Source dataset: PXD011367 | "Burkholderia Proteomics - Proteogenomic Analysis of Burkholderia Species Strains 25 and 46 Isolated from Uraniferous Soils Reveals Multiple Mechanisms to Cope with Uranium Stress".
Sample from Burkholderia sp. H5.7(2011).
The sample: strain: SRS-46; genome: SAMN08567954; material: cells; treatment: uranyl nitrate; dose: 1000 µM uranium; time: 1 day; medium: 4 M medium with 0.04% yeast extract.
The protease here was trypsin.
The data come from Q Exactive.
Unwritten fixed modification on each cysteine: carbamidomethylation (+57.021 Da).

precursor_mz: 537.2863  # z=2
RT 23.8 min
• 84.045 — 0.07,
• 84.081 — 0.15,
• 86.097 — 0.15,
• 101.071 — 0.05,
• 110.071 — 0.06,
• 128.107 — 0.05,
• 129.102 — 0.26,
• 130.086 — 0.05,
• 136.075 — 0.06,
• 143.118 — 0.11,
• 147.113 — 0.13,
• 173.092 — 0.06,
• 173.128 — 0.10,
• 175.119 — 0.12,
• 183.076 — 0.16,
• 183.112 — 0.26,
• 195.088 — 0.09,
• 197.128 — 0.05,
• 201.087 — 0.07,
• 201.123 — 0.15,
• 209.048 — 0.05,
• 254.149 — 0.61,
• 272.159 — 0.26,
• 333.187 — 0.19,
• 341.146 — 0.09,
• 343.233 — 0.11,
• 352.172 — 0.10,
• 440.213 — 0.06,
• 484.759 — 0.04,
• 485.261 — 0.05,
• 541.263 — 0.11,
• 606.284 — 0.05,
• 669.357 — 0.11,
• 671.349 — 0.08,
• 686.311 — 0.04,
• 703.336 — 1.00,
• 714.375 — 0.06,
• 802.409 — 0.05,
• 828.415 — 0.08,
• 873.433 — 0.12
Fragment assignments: y1 (175.119), y3 (333.187), y6 (606.284), y7 (703.336), y7^2+ (352.172), y8 (802.409), y9 (873.433), b2 (201.123), b3 (272.159), y7-NH3 (686.311), b2-H2O (183.112), b3-H2O (254.149), a2 (173.128), int TA (173.092), int VP (197.128)
Peptide matches:
* VTAVPGTDGTR (almost certain, 99%)
PTMs: none
Elemental formula: C44H76N14O17
Calculated mass: 1072.5513 Da
Intensity explained: 58%
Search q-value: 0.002
Observed mass: 1072.558 Da
Order not shown by the fragments: V1-T2, G6-D8, G9-T10